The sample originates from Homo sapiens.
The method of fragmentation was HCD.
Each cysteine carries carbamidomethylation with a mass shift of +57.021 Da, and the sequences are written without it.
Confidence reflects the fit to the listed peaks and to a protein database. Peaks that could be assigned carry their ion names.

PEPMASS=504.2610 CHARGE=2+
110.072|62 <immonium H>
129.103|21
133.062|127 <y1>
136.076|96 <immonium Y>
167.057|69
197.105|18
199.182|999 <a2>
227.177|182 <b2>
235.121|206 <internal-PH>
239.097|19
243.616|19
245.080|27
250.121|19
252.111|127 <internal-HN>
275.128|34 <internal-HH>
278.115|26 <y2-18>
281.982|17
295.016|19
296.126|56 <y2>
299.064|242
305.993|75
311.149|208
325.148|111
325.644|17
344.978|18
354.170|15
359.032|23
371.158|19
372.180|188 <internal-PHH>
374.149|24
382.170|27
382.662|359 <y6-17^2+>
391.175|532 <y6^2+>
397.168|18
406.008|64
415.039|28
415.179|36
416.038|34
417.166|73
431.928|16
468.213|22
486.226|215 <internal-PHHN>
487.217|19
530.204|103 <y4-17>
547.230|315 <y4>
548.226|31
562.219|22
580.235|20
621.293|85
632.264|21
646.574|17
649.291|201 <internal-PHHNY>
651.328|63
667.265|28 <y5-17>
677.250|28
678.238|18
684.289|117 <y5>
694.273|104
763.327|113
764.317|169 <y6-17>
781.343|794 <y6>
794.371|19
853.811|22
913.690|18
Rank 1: IIPHHNYN
Posterior probability: 98%
Mods: none; Chemical formula: C46H66N14O12; Theoretical neutral mass: 1006.4985 Da; Precursor mass error: +8.9 ppm; Explained intensity: 72%; Bond coverage: 5 of 7; From protein: Coagulation factor IX (F9, P00740); Protein positions: 299-306; Measured neutral mass: 1006.507 Da